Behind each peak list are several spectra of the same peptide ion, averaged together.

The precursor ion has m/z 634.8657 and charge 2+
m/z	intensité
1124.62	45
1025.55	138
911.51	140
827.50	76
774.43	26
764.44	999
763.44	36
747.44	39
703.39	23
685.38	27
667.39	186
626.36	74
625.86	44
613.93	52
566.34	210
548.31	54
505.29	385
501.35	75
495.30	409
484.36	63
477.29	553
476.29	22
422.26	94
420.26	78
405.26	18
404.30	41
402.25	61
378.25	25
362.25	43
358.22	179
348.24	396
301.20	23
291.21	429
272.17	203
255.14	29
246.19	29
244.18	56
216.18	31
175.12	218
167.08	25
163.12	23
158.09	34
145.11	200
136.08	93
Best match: [+144.1021]-VNFPTAFGK[+144.1021]
Estimated probability: 99%
Other possibilities: n/a
Modified residues: an iTRAQ 4-plex tag on the N-terminus and an iTRAQ 4-plex tag on K9; Molecular formula: C55[13C]6H93N13[15N]2O14; Calculated mass: 1267.7168 Da; Share of listed intensity explained: 75%; Residues the ladder does not order: none
Marked peaks:
291.21	y_1
348.24	y_2
495.30	y_3
566.34	y_4
667.39	y_5
764.44	y_6
911.51	y_7
1025.55	y_8
244.18	b_1
358.22	b_2
505.29	b_3
703.39	b_5
774.43	b_6
685.38	b_5-H2O
216.18	a_1
477.29	a_3
625.86	p-H2O++
626.36	p-NH3++
145.11	cleaved tag

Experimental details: The sample was sourced from Plasmodium falciparum. Dissociation method: HCD.